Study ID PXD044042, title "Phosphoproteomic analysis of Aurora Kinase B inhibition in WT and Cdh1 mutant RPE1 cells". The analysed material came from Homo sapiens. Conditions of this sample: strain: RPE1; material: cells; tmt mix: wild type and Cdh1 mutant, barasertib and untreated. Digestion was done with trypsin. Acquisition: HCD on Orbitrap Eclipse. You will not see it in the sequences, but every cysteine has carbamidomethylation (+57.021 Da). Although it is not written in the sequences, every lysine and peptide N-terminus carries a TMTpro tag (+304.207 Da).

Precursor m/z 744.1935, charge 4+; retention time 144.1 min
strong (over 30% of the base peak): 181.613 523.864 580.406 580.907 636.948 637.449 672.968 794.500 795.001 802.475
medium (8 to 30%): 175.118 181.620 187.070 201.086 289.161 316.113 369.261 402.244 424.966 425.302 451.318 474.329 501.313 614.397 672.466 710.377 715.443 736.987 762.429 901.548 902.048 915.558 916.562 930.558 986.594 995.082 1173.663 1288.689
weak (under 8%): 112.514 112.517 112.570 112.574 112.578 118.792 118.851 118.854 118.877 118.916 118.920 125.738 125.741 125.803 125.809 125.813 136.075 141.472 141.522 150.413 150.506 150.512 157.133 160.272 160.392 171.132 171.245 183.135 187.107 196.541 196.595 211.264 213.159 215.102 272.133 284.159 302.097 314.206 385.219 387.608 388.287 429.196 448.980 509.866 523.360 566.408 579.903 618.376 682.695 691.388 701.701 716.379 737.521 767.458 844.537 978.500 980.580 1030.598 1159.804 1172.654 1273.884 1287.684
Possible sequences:
1) KPLVIIAEDVDGEALSTLVLNR (firm, 99%)
Molecular formula: C121[13C]14H231N29[15N]4O40
Precursor mass error: +1.4 ppm
Share of listed intensity explained: 66%
Cleavages seen: 19 of 21
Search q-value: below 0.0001
From protein: 60 kDa heat shock protein, mitochondrial (HSPD1, P10809)
Position in protein: 269-290
Taxon: Homo sapiens
Neutral mass: 2972.745 Da
Labelled peaks: 175.118 = y_1; 187.070 = internal-GE; 187.107 = internal-DV-CO; 201.086 = internal-AE; 213.159 = internal-LV; 215.102 = internal-DV; 272.133 = y_2-NH3; 289.161 = y_2; 302.097 = internal-DGE; 314.206 = internal-TLV; 316.113 = internal-AED; 369.261 = b_1^2; 385.219 = y_3-NH3; 402.244 = y_3; 429.196 = internal-IAED; 474.329 = b_3^2; 501.313 = y_4; 523.864 = b_4^2; 580.406 = b_5^2; 580.907 = b_5^2 M+1; 614.397 = y_5; 636.948 = b_6^2; 637.449 = b_6^2 M+1; 672.466 = b_7^2; 672.968 = b_7^2 M+1; 715.443 = y_6; 736.987 = b_8^2; 737.521 = b_1; 794.500 = b_9^2; 795.001 = b_9^2 M+1; 802.475 = y_7; 901.548 = b_11^2; 915.558 = y_8; 986.594 = y_9; 1159.804 = b_5; 1172.654 = y_11; 1173.663 = y_11 M+1; 1287.684 = y_12